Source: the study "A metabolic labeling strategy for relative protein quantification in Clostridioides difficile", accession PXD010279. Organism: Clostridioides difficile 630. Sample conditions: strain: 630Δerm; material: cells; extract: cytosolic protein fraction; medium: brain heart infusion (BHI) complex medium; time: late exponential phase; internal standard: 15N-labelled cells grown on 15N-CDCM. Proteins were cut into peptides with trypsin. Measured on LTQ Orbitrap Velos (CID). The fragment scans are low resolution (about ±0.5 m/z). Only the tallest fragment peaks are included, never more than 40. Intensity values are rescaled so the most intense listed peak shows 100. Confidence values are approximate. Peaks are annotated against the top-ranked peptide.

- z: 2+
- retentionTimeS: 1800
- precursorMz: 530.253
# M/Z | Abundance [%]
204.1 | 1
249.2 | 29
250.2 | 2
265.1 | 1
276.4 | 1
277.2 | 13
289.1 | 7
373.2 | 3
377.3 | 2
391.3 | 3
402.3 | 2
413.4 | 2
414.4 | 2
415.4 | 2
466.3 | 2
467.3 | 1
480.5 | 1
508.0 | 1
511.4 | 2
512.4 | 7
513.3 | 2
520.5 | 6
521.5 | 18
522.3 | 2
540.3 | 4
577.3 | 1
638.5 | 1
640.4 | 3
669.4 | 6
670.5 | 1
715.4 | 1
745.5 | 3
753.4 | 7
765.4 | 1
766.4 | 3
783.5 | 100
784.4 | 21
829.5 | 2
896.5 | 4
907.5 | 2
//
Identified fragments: {"249.2": "a2+", "277.2": "b2+", "373.2": "b3-H2O+", "377.3": "y3+", "391.3": "b3+", "520.5": "b4+", "521.5": "p-H2O++", "540.3": "y4+", "669.4": "y5+", "670.5": "y5+ 13C", "783.5": "y6+", "784.4": "b6+"}
Matches: {"YINEYTEK": "99%"}
Molecular formula: C48H70N10O17; Calculated mass: 1058.4920 Da; Matched intensity: 76%; Bonds covered: 5 of 7; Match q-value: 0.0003; Protein match: Chromosome partition protein Smc (smc, Q18BB2); Location: 676-683; Species: Clostridioides difficile; Observed mass: 1058.491 Da; Order taken from the database: Y1-I2, E7-K8